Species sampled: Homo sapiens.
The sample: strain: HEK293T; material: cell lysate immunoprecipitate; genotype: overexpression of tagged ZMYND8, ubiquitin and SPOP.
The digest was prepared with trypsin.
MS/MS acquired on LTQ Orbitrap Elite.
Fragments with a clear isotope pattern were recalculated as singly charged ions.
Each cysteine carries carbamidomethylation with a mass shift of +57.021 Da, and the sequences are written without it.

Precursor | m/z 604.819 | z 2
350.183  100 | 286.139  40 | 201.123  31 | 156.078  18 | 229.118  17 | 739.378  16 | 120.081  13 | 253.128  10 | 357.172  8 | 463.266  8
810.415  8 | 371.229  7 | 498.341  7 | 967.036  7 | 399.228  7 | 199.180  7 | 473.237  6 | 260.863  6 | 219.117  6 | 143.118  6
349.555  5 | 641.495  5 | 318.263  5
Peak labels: y1 156.078, y2 253.128, y3 350.183, y4 463.266, y6 739.378, y7 810.415, b2 229.118, b3 286.139, b4 399.228, a2 201.123, a4 371.229, imm(F) 120.081
Top hit: DLGLAFEIPPH
Confidence: 0.99
Not ruled out: none
Calculated monoisotopic mass: 1207.6237 Da
Share of listed intensity explained: 80%
Bond coverage: 8 of 10
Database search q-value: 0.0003
From protein: ATP-dependent RNA helicase DDX1 (DDX1, Q92499)
Protein positions: 211-221
Neutral mass: 1207.623 Da
Order not shown by the fragments: D1-L2, F6-E7